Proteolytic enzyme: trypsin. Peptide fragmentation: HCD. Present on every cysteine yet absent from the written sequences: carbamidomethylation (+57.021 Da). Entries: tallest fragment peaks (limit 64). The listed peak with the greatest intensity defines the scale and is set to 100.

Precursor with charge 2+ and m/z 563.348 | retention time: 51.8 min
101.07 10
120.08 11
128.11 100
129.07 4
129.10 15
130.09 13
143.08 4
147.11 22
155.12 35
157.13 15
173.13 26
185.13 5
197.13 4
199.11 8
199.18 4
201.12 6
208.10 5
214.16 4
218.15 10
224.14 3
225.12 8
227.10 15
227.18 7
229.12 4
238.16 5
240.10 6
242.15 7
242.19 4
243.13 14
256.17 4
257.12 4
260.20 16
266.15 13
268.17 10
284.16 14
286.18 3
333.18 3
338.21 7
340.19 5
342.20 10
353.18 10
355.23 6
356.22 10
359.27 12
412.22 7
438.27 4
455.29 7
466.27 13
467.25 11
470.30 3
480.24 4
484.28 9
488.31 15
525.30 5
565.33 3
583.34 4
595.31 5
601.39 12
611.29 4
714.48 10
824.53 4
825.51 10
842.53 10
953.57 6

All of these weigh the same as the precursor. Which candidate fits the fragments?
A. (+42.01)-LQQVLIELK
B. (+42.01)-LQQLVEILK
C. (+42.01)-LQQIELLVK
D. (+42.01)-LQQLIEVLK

(+42.01)-LQQLIEVLK, labeled D.

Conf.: secure
Interpreted peaks:
| m/z | ion |
|---|---|
| 101.07 | immonium Q |
| 128.11 | a1 |
| 129.10 | y1-18 |
| 130.09 | y1-17 |
| 147.11 | y1 |
| 199.18 | internal LI-28 |
| 201.12 | internal EV-28 |
| 214.16 | internal QL-28 |
| 225.12 | internal IE-18 |
| 227.18 | internal LI |
| 229.12 | internal EV |
| 242.15 | internal QL |
| 242.19 | y2-18 |
| 243.13 | internal IE |
| 256.17 | a2 |
| 257.12 | internal QQ |
| 260.20 | y2 |
| 266.15 | b2-18 |
| 284.16 | b2 |
| 338.21 | internal LIE-18 |
| 342.20 | internal IEV |
| 355.23 | internal QLI |
| 356.22 | internal LIE |
| 359.27 | y3 |
| 412.22 | b3 |
| 455.29 | internal LIEV |
| 470.30 | y4-18 |
| 484.28 | internal QLIE |
| 488.31 | y4 |
| 525.30 | b4 |
| 601.39 | y5 |
| 714.48 | y6 |
| 824.53 | y7-18 |
| 825.51 | y7-17 |
| 842.53 | y7 |
| 953.57 | y8-17 |